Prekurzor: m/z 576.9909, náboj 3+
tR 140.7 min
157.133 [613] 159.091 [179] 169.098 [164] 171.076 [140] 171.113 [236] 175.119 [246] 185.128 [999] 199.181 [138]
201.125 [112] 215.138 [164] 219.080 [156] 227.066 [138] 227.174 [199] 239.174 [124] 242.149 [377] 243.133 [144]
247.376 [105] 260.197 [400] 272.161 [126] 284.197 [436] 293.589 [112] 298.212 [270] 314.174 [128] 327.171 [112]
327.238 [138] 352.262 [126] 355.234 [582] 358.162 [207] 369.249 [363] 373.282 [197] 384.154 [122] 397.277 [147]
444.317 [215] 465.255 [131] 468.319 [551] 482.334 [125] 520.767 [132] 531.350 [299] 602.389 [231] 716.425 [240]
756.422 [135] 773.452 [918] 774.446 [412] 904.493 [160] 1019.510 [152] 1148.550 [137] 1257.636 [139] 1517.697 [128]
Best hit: IAVALLEDMGNASAILK [firm]
Chemical formula: C76H133N19O24S
Mass error: +1.0 ppm
Matched intensity: 69%
Bonds covered: 13 of 16
Protein match: DUF47 domain-containing protein (Rmet_1974, Q1LLX3)
Observed mass: 1727.951 Da
Order taken from the database: I1-A2, L6-E7, L16-K17
Ions assigned:
m/z 260.20: y2
m/z 373.28: y3
m/z 444.32: y4
m/z 531.35: y5
m/z 602.39: y6
m/z 716.43: y7
m/z 773.45: y8
m/z 904.49: y9
m/z 1019.51: y10
m/z 185.13: b2
m/z 284.20: b3
m/z 355.23: b4
m/z 468.32: b5
m/z 756.42: y8-NH3
m/z 157.13: a2
m/z 327.24: a4
m/z 171.11: internal-AV
m/z 199.18: internal-LL-CO
m/z 215.14: internal-LE-CO
m/z 227.17: internal-LL
m/z 242.15: internal-AVA
m/z 243.13: internal-LE
m/z 272.16: internal-SAI
m/z 298.21: internal-ALL
m/z 358.16: internal-LED

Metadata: The sample was obtained from Cupriavidus metallidurans CH34. Sample conditions: medium: Tris-buffered mineral salt medium with sodium gluconate. The proteins had been digested by trypsin. The mass spectrometer used was Orbitrap Exploris 480, with HCD as the fragmentation method.